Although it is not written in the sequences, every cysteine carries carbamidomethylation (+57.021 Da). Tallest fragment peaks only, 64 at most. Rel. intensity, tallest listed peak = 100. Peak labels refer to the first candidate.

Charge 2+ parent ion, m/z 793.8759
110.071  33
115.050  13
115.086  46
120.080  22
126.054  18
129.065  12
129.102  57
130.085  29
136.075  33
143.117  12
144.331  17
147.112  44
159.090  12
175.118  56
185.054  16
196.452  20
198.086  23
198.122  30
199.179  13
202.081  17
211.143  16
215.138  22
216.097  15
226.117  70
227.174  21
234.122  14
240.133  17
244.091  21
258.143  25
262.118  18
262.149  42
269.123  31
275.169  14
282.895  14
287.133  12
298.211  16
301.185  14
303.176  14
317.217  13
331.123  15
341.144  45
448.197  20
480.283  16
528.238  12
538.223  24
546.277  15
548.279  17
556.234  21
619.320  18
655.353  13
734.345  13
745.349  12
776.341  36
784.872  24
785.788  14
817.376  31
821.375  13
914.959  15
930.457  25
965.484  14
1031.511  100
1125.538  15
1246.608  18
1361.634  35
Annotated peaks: y1 (147.112); y2 (275.169); y4 (548.279); y5 (619.320); y6 (734.345); y7 (821.375); y9 (1031.511); y12 (1246.608); y13 (1361.634); y14++ (745.349); b2 (226.117); b3 (341.144); b6 (556.234); y1-H2O (129.102); y1-NH3 (130.085); y2-NH3 (258.143); b6-H2O (538.223); a2 (198.122); a6 (528.238); precursor-H2O++ (784.872); int(GGT-H2O) (198.086); int(GGT) (216.097); int(DGGT) (331.123)
Rank 1: PQDGGTPLSDACLQK
Probability: 0.99
Calculated mass: 1585.7406 Da; Matched intensity: 44%; Backbone bonds with an ion: 10 of 14; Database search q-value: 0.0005; Organism: Sparus aurata; Order not fixed by the main ion series: G4-T6, P7-L8, C12-L13

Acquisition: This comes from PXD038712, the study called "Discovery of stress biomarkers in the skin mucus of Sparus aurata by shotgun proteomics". Origin (species): Sparus aurata. Sample details: material: skin mucus; treatment: hypoxia. Peptides were produced with trypsin as the protease. The experiment used Q Exactive as its mass spectrometer.